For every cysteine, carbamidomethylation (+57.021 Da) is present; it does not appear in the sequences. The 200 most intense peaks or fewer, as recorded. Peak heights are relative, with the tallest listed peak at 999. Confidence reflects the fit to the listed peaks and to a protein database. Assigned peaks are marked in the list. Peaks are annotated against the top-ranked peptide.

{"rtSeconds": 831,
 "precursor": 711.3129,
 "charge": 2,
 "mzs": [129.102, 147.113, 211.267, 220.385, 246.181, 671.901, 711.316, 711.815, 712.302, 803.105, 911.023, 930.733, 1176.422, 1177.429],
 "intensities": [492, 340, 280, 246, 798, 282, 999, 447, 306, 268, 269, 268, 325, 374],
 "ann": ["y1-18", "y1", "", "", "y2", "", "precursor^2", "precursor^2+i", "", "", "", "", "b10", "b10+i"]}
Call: FSDDHEKSDDVK
ID confidence: 60%
Alternative assignments: something else (40%)

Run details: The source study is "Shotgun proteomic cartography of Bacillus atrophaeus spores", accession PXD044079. Sample source (organism): Bacillus atrophaeus ATCC 9372. Experimental condition: strain: ATCC 9372; material: spores; extract: SDS-PAGE single band, trypsin digest. enzyme=trypsin. The instrument in this experiment was Q Exactive HF.